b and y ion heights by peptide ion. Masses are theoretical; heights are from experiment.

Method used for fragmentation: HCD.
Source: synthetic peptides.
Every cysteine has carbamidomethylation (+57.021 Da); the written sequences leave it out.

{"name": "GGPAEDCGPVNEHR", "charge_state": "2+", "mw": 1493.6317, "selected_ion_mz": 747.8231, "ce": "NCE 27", "mass": [175.119,212.103,283.140,312.178,412.183,441.220,527.210,555.263,606.757,687.240,690.802,719.312,751.385,808.406,841.315,940.383,968.437,1083.464,1212.506,1283.543,1320.527], "height": [16,24,14,32,24,17,12,30,11,8,100,8,23,37,7,8,57,64,32,9,12], "annotation": ["y1","b3","b4","y2","b5","y3","b6","y4","y10(2+)","b7","y12(2+)","y13(2+)","y6","y7","b9","b10","y8","y9","y10","y11","b13"]}

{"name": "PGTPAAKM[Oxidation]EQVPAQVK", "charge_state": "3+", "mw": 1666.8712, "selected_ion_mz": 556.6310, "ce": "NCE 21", "mass": [147.113,155.081,246.181,256.129,271.668,424.219,450.218,495.256,514.247,523.271,542.330,563.782,587.318,622.837,623.351,641.398,658.356,706.882,711.856,757.406,761.390,769.457,785.917,898.499,1126.556], "height": [3,10,1,38,4,3,2,4,7,4,29,13,2,3,4,4,5,100,1,10,1,1,16,1,1], "annotation": ["y1","b2","y2","b3","y5(2+)","b5","b9(2+)","b6","b10(2+)","y9(2+)","y5","b11(2+)","y10(2+)","y11(2+)","b7","y6","y12(2+)","y13(2+)","b14(2+)","y14(2+)","b15(2+)","y7","y15(2+)","y8","b11"]}

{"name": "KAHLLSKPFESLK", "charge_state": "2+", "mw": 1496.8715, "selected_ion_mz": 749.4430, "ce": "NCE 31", "mass": [147.113,200.139,260.197,337.198,347.229,450.282,476.271,563.366,576.332,581.348,619.848,649.877,676.390,685.396,720.393,778.493,848.488,935.520,1048.604,1151.657,1161.688,1238.689,1298.747,1351.773,1369.784], "height": [21,10,9,23,21,41,4,32,6,6,10,100,27,42,56,21,15,50,77,9,44,5,7,6,7], "annotation": ["y1","b2","y2","b3","y3","b4","y4","b5","b10(2+)","y10(2+)","b11(2+)","y11(2+)","b12(2+)","y12(2+)","y6","b7","y7","y8","y9","b10","y10","b11","y11","b12","y12"]}

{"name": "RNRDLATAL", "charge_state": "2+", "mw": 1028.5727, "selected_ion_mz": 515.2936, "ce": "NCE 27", "mass": [132.102,203.139,271.151,271.643,304.187,328.185,363.704,375.224,414.228,427.252,449.746,488.308,542.279], "height": [11,18,2,100,10,11,9,3,22,4,40,24,44], "annotation": ["y1","y2","b2","b4(2+)","y3","b5(2+)","b6(2+)","y4","b7(2+)","b3","b8(2+)","y5","b4"]}

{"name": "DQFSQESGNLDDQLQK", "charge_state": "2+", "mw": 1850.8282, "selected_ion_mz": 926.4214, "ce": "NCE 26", "mass": [147.113,244.093,275.171,388.255,391.161,478.193,516.314,606.252,631.341,687.828,731.344,735.294,746.368,804.879,822.326,859.452,879.348,973.495,993.391,1030.516,1106.475,1117.548,1221.502,1246.591,1374.650,1461.682,1608.750], "height": [14,100,21,17,39,17,15,11,21,6,8,26,34,23,10,20,2,14,4,52,10,81,2,52,14,30,7], "annotation": ["y1","b2","y2","y3","b3","b4","y4","b5","y5","y12(2+)","y13(2+)","b6","y6","y14(2+)","b7","y7","b8","y8","b9","y9","b10","y10","b11","y11","y12","y13","y14"]}

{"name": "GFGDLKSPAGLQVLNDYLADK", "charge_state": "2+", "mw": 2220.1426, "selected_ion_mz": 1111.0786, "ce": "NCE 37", "mass": [147.113,205.097,262.119,262.140,333.177,377.146,446.261,465.738,490.230,522.280,586.309,609.324,618.325,635.843,705.357,724.351,802.409,802.420,838.394,873.446,930.468,951.478,1043.552,1050.547,1171.611,1178.605,1270.679,1291.689,1348.711,1383.763,1419.748,1516.801,1603.833,1731.928], "height": [43,85,21,51,88,100,47,2,58,5,14,48,17,6,68,23,6,6,38,14,9,37,17,19,8,8,6,5,13,3,4,23,11,2], "annotation": ["y1","b2","b3","y2","y3","b4","y4","b10(2+)","b5","b11(2+)","b12(2+)","y5","b6","b13(2+)","b7","y6","b8","y15(2+)","y7","b9","b10","y8","b11","y9","b12","y10","b13","y11","y12","b14","y13","y14","y15","y16"]}

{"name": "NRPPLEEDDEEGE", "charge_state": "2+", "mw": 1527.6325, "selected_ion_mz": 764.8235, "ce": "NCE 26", "mass": [148.060,205.082,271.151,334.124,463.167,533.744,578.341,598.265,662.786,691.297,693.221,707.383,822.264,836.426,951.306,951.453,1066.480,1195.523,1258.496,1324.565,1381.587], "height": [29,71,94,19,5,20,39,43,61,38,5,47,7,37,5,33,52,100,82,100,20], "annotation": ["y1","y2","b2","y3","y4","b9(2+)","b5","b10(2+)","b11(2+)","b12(2+)","y6","b6","y7","b7","y8","b8","b9","b10","y11","b11","b12"]}

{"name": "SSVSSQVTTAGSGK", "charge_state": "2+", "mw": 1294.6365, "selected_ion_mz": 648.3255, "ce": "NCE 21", "mass": [147.113,175.071,204.134,274.140,291.166,348.188,361.172,419.225,424.727,448.204,468.243,511.759,520.273,561.293,576.262,604.810,621.320,675.331,720.389,776.378,848.447,877.426,935.479,948.463,1005.485,1022.511,1092.517,1121.580], "height": [4,14,15,26,14,32,39,19,2,11,6,11,28,63,22,7,100,39,66,9,40,4,77,5,9,94,5,11], "annotation": ["y1","b2","y2","b3","y3","y4","b4","y5","y9(2+)","b5","y10(2+)","y11(2+)","y6","y12(2+)","b6","y13(2+)","y7","b7","y8","b8","y9","b9","y10","b10","b11","y11","b12","y12"]}

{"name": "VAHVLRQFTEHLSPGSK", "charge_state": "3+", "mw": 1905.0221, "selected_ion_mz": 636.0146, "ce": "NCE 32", "mass": [147.113,171.113,234.145,291.166,308.172,363.201,388.219,402.746,407.240,427.722,475.251,526.804,551.780,588.335,591.325,659.854,693.860,716.396,725.394,750.402,759.912,799.936,808.439,836.950,854.437,868.466,880.466,903.984,955.484,1102.553,1181.643], "height": [51,18,21,10,59,21,100,9,17,5,44,6,6,23,23,43,9,15,21,52,28,67,8,7,14,41,7,9,9,4,29], "annotation": ["y1","b2","y2","y3","b3","y7(2+)","y4","b7(2+)","b4","y8(2+)","y5","b9(2+)","y10(2+)","y6","b10(2+)","b11(2+)","y12(2+)","b12(2+)","y7","y13(2+)","b13(2+)","y14(2+)","b14(2+)","b15(2+)","y8","y15(2+)","b16(2+)","y16(2+)","y9","y10","b10"]}

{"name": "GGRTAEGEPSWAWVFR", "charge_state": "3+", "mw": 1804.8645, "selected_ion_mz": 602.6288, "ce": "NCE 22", "mass": [175.119,304.171,322.187,339.690,379.675,421.256,428.201,432.729,443.236,471.717,524.772,564.757,572.279,600.276,607.335,629.300,678.372,693.315,742.849,758.343,816.384,864.452,942.428,951.484,1048.536,1128.507,1199.544], "height": [3,3,7,2,12,11,8,7,1,9,100,17,7,25,43,4,40,5,2,74,1,16,12,8,15,1,3], "annotation": ["y1","y4(2+)","y2","y5(2+)","b8(2+)","y3","b9(2+)","y6(2+)","b5","b10(2+)","y8(2+)","b11(2+)","b6","b12(2+)","y4","b7","y5","b13(2+)","b14(2+)","b8","b15(2+)","y6","b10","y7","y8","b11","b12"]}

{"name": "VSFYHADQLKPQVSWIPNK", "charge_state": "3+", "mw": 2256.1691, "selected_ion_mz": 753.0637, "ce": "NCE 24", "mass": [147.113,187.108,334.176,358.208,534.795,634.298,705.336,707.859,744.404,776.928,812.446,820.362,880.976,893.949,948.421,950.491,962.507,1036.042,1061.505,1068.584,1189.600], "height": [32,9,9,100,59,16,12,7,61,18,40,8,51,30,19,46,18,14,51,61,16], "annotation": ["y1","b2","b3","y3","y9(2+)","b5","b6","b12(2+)","y6","y13(2+)","y14(2+)","b7","y15(2+)","b15(2+)","b8","b16(2+)","y16(2+)","y17(2+)","b9","y9","b10"]}

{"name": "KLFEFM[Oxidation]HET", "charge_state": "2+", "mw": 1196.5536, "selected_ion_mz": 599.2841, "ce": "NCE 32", "mass": [120.066,242.186,249.108,267.105,386.167,389.255,475.234,478.695,518.297,533.202,539.755,665.366,680.271,809.313,812.401,949.460,956.382,1069.466], "height": [7,29,7,23,69,14,46,3,10,20,61,10,43,33,33,25,100,44], "annotation": ["y1","b2","y2","y4(2+)","y3","b3","b7(2+)","y7(2+)","b4","y4","b8(2+)","b5","y5","y6","b6","b7","y7","y8"]}